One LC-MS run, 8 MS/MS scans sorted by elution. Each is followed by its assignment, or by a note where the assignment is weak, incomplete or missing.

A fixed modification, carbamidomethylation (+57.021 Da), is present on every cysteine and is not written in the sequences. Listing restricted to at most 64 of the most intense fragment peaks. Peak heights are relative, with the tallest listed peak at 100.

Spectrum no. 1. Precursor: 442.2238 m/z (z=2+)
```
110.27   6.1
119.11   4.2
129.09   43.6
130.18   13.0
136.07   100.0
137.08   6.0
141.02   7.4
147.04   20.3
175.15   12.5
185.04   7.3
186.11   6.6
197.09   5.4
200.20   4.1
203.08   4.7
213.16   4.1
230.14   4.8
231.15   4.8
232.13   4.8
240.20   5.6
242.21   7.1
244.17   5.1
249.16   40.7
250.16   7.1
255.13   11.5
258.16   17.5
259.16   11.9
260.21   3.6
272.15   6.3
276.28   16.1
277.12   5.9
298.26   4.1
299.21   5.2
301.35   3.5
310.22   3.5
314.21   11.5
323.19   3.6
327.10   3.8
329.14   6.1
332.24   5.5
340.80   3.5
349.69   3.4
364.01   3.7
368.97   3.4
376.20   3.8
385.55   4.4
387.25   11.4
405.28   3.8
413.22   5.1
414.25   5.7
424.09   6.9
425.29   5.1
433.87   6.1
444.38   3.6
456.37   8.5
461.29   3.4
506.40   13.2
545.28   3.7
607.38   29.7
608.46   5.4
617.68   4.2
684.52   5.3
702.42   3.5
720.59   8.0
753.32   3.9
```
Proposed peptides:
* YITTEEK (98%)
Modifications: none; Error: -0.5 ppm
Peak assignments:
  147.04 y1 +K
  276.28 y2 +E
  405.28 y3 +E
  506.40 y4 +T
  607.38 y5 +T
  720.59 y6 +I
  129.09 y1-H2O
  258.16 y2-H2O
  387.25 y3-H2O
  702.42 y6-H2O
  461.29 b4-H2O
  249.16 a2

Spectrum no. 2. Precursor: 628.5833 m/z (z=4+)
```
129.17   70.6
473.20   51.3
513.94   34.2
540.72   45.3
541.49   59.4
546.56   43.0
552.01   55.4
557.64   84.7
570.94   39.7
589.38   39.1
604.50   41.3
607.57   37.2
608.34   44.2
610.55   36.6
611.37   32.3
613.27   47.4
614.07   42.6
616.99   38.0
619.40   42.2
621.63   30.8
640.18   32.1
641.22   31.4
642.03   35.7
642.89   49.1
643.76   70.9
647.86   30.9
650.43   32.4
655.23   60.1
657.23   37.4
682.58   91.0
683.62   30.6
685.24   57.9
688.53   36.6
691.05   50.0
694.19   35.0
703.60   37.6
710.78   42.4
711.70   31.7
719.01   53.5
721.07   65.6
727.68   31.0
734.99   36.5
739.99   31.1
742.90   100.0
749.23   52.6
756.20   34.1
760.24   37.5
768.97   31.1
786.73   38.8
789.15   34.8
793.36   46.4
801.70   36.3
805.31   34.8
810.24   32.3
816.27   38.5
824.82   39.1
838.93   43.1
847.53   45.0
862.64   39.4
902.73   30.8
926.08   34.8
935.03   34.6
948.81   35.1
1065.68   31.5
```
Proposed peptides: unknown

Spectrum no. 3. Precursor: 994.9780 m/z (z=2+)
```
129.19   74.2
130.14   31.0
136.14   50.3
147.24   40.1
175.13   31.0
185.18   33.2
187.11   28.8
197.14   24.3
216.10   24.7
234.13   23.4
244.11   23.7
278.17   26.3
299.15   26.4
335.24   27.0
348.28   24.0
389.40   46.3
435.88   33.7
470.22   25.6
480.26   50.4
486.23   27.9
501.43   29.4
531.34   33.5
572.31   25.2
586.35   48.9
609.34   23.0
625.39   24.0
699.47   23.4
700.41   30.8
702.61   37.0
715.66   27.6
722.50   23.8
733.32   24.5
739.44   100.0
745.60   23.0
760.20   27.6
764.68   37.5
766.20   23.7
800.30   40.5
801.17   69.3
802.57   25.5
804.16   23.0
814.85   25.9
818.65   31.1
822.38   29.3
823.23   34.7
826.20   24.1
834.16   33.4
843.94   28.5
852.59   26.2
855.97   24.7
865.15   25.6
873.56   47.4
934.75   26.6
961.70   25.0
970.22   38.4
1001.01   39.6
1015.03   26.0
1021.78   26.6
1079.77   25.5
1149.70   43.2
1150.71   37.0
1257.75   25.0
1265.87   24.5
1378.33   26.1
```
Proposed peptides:
* SCSYIIADNILPSNEHR (60%)
Peak assignments:
  175.13 y1 +R
  739.44 y6
  852.59 y7 +L
  1079.77 y9 +NI
  1265.87 y11 +AD
  335.24 b3 +SCS
  480.26 b4-H2O
  470.22 a4
  136.14 imm Y

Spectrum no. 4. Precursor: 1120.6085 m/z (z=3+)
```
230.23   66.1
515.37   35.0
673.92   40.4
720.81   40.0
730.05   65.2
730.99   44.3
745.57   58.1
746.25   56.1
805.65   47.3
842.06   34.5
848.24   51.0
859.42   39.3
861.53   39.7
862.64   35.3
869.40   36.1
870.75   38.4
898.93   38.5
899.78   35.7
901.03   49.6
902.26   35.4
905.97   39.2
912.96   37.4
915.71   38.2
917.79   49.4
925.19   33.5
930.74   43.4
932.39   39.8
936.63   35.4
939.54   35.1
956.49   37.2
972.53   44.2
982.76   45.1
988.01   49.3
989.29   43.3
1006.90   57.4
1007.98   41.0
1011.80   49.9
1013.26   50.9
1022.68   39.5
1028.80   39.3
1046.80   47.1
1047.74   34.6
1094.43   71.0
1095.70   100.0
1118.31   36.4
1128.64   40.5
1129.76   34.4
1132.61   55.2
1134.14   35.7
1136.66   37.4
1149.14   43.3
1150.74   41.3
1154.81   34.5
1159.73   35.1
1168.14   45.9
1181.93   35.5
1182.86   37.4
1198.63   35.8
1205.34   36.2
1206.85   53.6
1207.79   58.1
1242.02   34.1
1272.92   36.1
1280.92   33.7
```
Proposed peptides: no peptide assigned

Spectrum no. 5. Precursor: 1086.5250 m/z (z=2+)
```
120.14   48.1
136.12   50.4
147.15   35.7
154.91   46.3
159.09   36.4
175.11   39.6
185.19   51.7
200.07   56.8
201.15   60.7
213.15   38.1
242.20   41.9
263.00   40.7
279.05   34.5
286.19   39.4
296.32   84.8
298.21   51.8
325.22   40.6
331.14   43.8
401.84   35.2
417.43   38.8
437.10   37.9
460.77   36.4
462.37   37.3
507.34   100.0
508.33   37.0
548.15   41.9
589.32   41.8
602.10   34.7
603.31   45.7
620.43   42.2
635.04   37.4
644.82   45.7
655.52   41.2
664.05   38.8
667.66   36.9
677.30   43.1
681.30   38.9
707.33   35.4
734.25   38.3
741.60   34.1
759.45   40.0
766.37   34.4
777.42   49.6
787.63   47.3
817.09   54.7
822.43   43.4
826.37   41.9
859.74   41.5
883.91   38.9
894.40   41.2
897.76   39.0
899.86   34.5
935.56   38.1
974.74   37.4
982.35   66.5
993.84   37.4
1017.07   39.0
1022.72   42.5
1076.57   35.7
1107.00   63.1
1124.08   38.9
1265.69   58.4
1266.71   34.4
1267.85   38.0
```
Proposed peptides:
* ISIDYDSLTNDLSDIGFQR (90%)
Modifications: none; Error: -1.3 ppm
Peak assignments:
  175.11 y1 +R
  507.34 y4 +GFQ
  620.43 y5 +I
  822.43 y7 +SD
  935.56 y8 +L
  1265.69 y11 +TND
  201.15 b2 +IS
  707.33 b6
  286.19 a3
  120.14 imm F
  136.12 imm Y
  508.33 y4 M+1
  1266.71 y11 M+1

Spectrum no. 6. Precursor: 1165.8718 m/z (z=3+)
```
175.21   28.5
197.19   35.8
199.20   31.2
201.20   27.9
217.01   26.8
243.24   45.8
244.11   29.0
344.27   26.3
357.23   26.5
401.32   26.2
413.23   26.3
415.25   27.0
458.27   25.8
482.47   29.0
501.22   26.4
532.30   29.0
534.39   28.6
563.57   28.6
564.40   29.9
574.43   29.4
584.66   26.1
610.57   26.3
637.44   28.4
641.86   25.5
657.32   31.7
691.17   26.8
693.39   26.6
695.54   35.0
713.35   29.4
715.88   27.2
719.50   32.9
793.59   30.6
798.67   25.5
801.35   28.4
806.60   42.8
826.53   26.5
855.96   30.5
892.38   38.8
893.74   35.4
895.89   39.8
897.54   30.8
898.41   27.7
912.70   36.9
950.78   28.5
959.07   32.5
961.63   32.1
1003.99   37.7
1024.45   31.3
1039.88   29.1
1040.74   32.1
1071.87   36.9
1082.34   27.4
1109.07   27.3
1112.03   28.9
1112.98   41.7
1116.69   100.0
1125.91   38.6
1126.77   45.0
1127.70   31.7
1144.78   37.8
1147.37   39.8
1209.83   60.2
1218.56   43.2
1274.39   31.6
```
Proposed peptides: no peptide assigned

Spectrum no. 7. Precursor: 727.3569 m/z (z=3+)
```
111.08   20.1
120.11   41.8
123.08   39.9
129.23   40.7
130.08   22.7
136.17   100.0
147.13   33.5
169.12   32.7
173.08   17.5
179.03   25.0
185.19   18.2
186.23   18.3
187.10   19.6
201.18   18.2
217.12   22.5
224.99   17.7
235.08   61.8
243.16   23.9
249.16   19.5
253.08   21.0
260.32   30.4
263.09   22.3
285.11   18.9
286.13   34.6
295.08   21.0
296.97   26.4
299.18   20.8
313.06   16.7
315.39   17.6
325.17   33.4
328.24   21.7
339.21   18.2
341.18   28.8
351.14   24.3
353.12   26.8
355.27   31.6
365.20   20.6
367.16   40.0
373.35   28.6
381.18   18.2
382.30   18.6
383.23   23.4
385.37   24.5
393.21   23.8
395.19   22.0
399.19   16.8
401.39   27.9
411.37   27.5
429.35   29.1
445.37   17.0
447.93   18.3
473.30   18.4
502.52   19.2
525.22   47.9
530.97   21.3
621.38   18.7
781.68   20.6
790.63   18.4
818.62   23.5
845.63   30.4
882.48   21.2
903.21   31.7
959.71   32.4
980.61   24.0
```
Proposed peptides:
* VYLDYYGFVHEYEELLK (75%)
Peak assignments:
  147.13 y1 +K
  260.32 y2 +L
  373.35 y3 +L
  530.97 y8++
  845.63 y13++
  903.21 y14++ +D
  959.71 y15++ +L
  263.09 b2 +VY
  129.23 y1-H2O
  355.27 y3-H2O
  473.30 b4-H2O
  235.08 a2
  502.52 y4 or b8-H2O++
  120.11 imm F
  136.17 imm Y

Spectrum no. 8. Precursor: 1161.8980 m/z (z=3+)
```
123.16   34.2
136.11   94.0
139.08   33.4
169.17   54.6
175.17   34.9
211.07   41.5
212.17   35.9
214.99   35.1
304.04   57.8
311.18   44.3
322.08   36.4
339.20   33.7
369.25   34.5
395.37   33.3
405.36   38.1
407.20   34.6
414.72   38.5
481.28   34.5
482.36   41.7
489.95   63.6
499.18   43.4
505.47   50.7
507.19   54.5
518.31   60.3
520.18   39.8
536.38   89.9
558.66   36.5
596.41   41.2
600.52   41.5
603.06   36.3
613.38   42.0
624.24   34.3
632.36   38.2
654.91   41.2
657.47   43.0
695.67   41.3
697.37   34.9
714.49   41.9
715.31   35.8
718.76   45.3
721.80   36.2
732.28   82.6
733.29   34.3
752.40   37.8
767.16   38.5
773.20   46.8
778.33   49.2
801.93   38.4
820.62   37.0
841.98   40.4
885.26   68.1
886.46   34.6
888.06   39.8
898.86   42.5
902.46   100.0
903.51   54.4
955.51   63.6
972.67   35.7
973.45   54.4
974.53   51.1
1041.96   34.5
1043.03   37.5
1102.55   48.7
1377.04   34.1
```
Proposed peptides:
* ASYITPVPGGVGPMTVATLLQNTLEACENHDDI (90%)
Modifications: only the fixed ones; Error: +0.7 ppm
Peak assignments:
  499.18 y4
  613.38 y5 +N
  902.46 y7 +CE
  973.45 y8 +A
  1102.55 y9 +E
  1377.04 y26++
  536.38 b5
  518.31 b5-H2O
  714.49 b7-H2O
  136.11 imm Y
  903.51 y7 M+1

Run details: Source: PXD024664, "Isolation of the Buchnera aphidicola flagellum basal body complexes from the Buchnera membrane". Material from Buchnera aphidicola str. APS (Acyrthosiphon pisum) was analysed. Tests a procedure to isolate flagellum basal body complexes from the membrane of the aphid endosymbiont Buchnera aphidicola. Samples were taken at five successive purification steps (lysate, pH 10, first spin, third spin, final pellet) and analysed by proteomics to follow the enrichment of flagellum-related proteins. Cleaved with trypsin. Data were collected on Orbitrap Fusion. Fragment masses are of low resolution, good to about 0.5 m/z.